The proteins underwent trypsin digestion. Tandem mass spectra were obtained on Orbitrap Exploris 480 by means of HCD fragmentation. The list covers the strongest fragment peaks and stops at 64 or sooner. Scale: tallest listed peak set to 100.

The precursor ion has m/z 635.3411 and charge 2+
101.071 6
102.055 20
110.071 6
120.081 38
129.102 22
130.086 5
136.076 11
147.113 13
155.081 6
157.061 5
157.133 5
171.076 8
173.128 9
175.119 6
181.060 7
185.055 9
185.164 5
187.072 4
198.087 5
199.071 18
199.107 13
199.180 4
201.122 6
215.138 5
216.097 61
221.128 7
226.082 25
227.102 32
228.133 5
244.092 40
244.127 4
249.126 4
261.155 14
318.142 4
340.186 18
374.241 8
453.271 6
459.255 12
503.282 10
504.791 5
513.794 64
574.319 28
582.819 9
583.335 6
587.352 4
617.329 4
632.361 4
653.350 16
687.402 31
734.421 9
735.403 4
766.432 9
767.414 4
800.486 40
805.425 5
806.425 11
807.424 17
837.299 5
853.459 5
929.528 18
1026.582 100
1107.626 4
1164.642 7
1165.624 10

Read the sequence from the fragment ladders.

At charge 2+, a precursor m/z of 635.3411 gives a neutral mass of 1268.668 Da.

With water plus a proton (19.018) as the starting point, the y ladder from the C-terminus reads:
y1 147.113: +128.095 = K
y2 261.155: +114.042 = N
y3 374.241: +113.086 = L/I
y4 503.282: +129.041 = E
y5 574.319: +71.037 = A
y6 687.402: +113.083 = L/I
y7 800.486: +113.084 = L/I
y8 929.528: +129.042 = E
y9 1026.582: +97.054 = P
MH+ minus the last y ion: 243.09 = a gap that may be D + Q, or E + N, or G + W (this step gives no order)

Result: <243.09>PELLAELNK, incomplete where a mass is shown. Mass does not tell L from I, so L stands for either.

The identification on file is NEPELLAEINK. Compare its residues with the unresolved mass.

243.09: NE, 243.086 by calculation
Calculated mass 1268.661 Da; observed 1268.668 Da.

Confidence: 99%
Fragment ions:
- 102.055: immonium E
- 129.102: y1-H2O
- 130.086: y1-NH3
- 147.113: y1
- 199.107: internal EP-CO
- 216.097: a2
- 226.082: b2-H2O
- 227.102: internal EP
- 228.133: internal IN
- 244.092: b2
- 244.127: y2-NH3
- 261.155: y2
- 340.186: internal PEL
- 374.241: y3
- 453.271: internal PELL
- 503.282: y4
- 504.791: y9-H2O++
- 513.794: y9++
- 574.319: y5
- 653.350: internal PELLAE
- 687.402: y6
- 800.486: y7
- 929.528: y8
- 1026.582: y9
Probably mixed in: QHEQSEDATFTVGPYLFKPSQK [z=4] - y4 459.255, y5 587.352, y6 734.421, y10 1164.642